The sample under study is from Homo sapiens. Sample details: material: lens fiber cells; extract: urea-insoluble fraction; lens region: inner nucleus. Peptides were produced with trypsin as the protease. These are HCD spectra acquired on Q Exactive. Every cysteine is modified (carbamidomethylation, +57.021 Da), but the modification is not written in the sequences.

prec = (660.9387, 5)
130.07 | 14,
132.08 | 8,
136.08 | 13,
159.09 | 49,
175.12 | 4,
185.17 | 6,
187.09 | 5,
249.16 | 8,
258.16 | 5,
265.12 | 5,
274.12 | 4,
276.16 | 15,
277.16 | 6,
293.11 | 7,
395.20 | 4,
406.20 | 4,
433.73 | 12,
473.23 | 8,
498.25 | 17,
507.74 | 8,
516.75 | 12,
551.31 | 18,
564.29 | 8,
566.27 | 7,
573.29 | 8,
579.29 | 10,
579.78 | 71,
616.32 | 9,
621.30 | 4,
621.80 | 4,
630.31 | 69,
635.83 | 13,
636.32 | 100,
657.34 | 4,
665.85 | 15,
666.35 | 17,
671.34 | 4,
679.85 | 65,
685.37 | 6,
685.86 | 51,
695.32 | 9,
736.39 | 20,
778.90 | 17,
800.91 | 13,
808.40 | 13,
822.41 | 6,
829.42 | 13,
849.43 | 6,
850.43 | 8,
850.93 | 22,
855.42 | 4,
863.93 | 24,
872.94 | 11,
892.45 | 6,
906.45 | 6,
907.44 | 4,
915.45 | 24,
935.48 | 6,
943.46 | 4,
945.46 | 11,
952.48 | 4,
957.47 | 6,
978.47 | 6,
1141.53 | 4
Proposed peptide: FRFN(deam)EIHSLNVLEGSWVLYELSN(deam)YRGR
Certainty: 0.95
Modified residues: deamidation on N4 and deamidation on N23; Chemical formula: C151H222N40O44; Share of listed intensity explained: 84%; Protein: Gamma-crystallin D (CRYGD, P07320); Residues: 116-142; Organism: Homo sapiens; Observed mass: 3299.657 Da; Order not fixed by the main ion series: F1-N4, L21-N23, Y24-G26
Fragment assignments:
175.12 y1
551.31 y4
276.16 y4++
433.73 y7++
498.25 y8++
579.78 y9++
636.32 y10++
685.86 y11++
778.90 y12++
822.41 y13++
850.93 y14++
915.45 y15++
566.27 b4
695.32 b5
808.40 b6
945.46 b7
473.23 b7++
516.75 b8++
573.29 b9++
630.31 b10++
679.85 b11++
736.39 b12++
800.91 b13++
829.42 b14++
872.94 b15++
849.43 y7-NH3
978.47 y8-NH3
1141.53 y9-NH3
906.45 y15-H2O++
507.74 b8-H2O++
564.29 b9-H2O++
621.30 b10-H2O++
621.80 b10-NH3++
671.34 b11-NH3++
863.93 b15-H2O++
957.47 b16-NH3++
657.34 precursor-H2O^5
249.16 internal LY-CO
265.12 internal YE-CO
274.12 internal SW
277.16 internal LY
293.11 internal YE
406.20 internal LYE
136.08 imm(Y)
159.09 imm(W)